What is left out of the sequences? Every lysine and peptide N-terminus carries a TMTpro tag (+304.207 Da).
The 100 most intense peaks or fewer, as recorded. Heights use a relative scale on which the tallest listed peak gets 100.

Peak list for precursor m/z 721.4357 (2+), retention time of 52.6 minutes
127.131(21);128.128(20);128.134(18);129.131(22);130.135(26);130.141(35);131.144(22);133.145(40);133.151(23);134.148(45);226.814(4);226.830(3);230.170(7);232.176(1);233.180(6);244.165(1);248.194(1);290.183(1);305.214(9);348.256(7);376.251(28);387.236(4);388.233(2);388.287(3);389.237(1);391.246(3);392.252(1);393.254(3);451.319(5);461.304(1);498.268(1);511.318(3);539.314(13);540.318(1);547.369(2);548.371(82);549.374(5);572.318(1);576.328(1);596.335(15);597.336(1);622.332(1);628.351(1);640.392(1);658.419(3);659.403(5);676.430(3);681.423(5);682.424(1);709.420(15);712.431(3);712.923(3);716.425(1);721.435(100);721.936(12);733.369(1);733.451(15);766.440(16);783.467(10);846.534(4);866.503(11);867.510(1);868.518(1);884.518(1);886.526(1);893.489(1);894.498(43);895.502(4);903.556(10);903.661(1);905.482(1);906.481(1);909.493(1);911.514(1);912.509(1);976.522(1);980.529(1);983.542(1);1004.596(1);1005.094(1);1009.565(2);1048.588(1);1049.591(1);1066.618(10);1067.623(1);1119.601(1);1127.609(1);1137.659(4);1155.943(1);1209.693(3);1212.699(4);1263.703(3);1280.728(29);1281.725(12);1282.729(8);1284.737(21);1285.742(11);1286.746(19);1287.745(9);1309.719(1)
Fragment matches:
y1 451.319
y2 548.371
y3 676.430
y4 733.451
y5 846.534
y6 903.556
y7 1066.618
b1 376.251
b2 539.314
b3 596.335
b4 709.420
b5 766.440
b6 894.498
y3-18 658.419
y3-17 659.403
y4-17 716.425
y6-17 886.526
a1 348.256
a2 511.318
a4 681.423
a6 866.503
precursor-18^2+ 712.431
precursor-17^2+ 712.923
precursor^2+ 721.435
whole tag 305.214
tag reporter 127.131
tag reporter 128.128
tag reporter 128.134
tag reporter 129.131
tag reporter 130.135
tag reporter 130.141
tag reporter 131.144
tag reporter 133.145
tag reporter 133.151
tag reporter 134.148
b2 13C 540.318
y2 13C 549.374
b3 13C 597.336
a4 13C 682.424
precursor^2+ 13C 721.936
a6 13C 867.510
a6 13C2 868.518
b6 13C 895.502
y7 13C 1067.623
Leading candidate: AYGLGQPK
Certainty: confident, 99%
Modifications: only the fixed ones
Elemental formula: C54[13C]14H110N12[15N]4O17
Intensity explained: 78%
Protein match: Type 2 DNA topoisomerase 6 subunit B (top6B, Q6MJB6)
Measured neutral mass: 1440.857 Da
Order taken from the database: none

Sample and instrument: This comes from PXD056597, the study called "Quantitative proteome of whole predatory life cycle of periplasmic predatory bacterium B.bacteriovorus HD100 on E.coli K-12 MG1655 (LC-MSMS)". Taxonomy: Bdellovibrio bacteriovorus HD100. The sample: strain: HD100 and K-12 MG1655; material: cell pellet; genotype: wild type; medium: Ca/HEPES buffer. The peptides result from digestion with trypsin. Spectra from Orbitrap Fusion Lumos.